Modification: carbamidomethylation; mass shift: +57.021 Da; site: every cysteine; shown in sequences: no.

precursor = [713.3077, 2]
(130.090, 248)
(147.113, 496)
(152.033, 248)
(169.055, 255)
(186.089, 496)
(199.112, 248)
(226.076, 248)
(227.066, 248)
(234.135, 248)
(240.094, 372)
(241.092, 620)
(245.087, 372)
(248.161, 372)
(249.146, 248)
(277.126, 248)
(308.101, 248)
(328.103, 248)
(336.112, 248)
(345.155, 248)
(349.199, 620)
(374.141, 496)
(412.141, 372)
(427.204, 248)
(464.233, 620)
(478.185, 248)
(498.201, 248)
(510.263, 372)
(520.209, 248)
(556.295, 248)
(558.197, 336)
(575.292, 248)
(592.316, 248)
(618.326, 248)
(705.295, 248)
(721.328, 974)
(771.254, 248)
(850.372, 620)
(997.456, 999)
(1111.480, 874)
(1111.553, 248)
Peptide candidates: {"GQENFEEQDTTK": "very high, 99%"}
Precursor mass error: -3.3 ppm | Cleavages seen: 8 of 11 | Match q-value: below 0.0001 | Residues whose order the peaks leave open: G1-Q2, E7-Q8, D9-T10
Fragment matches:
(130.090, 248) unknown
(147.113, 496) y1
(152.033, 248) unknown
(169.055, 255) unknown
(186.089, 496) b2
(199.112, 248) unknown
(226.076, 248) unknown
(227.066, 248) unknown
(234.135, 248) unknown
(240.094, 372) unknown
(241.092, 620) unknown
(245.087, 372) unknown
(248.161, 372) y2
(249.146, 248) unknown
(277.126, 248) unknown
(308.101, 248) unknown
(328.103, 248) unknown
(336.112, 248) unknown
(345.155, 248) unknown
(349.199, 620) unknown
(374.141, 496) unknown
(412.141, 372) b4-17
(427.204, 248) unknown
(464.233, 620) y4
(478.185, 248) unknown
(498.201, 248) unknown
(510.263, 372) unknown
(520.209, 248) unknown
(556.295, 248) unknown
(558.197, 336) unknown
(575.292, 248) unknown
(592.316, 248) unknown
(618.326, 248) unknown
(705.295, 248) b6
(721.328, 974) y6
(771.254, 248) unknown
(850.372, 620) y7
(997.456, 999) y8
(1111.480, 874) y9
(1111.553, 248) unknown

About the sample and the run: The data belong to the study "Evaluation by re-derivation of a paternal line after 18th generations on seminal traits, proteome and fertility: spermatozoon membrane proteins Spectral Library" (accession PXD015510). Biological source: Oryctolagus cuniculus cuniculus. Sample details: strain: paternal line R; material: spermatozoa. The protease used was trypsin. Analysis was carried out on TripleTOF 5600.